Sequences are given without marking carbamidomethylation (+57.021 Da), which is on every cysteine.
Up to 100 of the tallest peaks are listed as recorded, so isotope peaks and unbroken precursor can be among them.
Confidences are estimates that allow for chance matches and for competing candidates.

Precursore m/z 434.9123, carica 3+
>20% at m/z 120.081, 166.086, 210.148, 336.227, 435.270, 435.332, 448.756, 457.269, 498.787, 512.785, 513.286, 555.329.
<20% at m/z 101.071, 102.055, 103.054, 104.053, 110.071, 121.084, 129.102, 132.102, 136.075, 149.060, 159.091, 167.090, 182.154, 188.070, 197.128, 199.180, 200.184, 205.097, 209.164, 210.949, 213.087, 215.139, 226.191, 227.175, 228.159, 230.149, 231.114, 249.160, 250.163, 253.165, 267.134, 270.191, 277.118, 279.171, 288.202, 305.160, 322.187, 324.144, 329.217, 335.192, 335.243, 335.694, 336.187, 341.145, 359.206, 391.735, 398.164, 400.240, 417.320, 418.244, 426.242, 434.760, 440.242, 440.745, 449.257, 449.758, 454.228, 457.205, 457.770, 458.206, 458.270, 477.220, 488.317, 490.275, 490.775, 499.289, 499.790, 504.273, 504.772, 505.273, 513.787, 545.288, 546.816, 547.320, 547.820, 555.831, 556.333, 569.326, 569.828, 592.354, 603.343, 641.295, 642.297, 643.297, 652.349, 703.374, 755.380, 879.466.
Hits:
  RIQRDLNQLF	high
Modifications: none; Molecular formula: C57H95N19O16; Theoretical neutral mass: 1301.7204 Da; Precursor mass error: -4.1 ppm; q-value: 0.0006; From protein: ELKS/Rab6-interacting/CAST family member 1 (ERC1, Q8IUD2); Location: 237-246; Organism: Homo sapiens; Stretches of unproven order: R1-I2, Q3-D5
Peak assignments:
immonium Q 101.07
immonium F 120.08
immonium F iso1 121.08
y1+ 166.09
y1+ iso1 167.09
b2-NH3+ 253.17
b2+ 270.19
y2+ 279.17
b5++ 335.19
b5++ iso1 335.69
b6++ 391.74
b7-NH3++ 440.24
b7-NH3++ iso1 440.75
b7++ 448.76
b7++ iso1 449.26
b7++ iso2 449.76
b8-NH3++ 504.27
b8-NH3++ iso1 504.77
b8-NH3++ iso2 505.27
b8++ 512.79
b8++ iso1 513.29
b8++ iso2 513.79
b9++ 569.33
b9++ iso1 569.83
b5-NH3+ 652.35

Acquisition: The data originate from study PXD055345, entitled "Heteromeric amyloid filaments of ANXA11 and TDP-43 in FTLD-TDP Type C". The biological source of the sample is Homo sapiens. Conditions of this sample: material: prefrontal cortex, sarkosyl-insoluble filament extract; clinical group: FTLD-TDP type C; extract: sarkosyl-insoluble, chymotrypsin digest; fraction: 1. Protease: chymotrypsin. Fragmentation by HCD; spectra measured on Q Exactive Plus.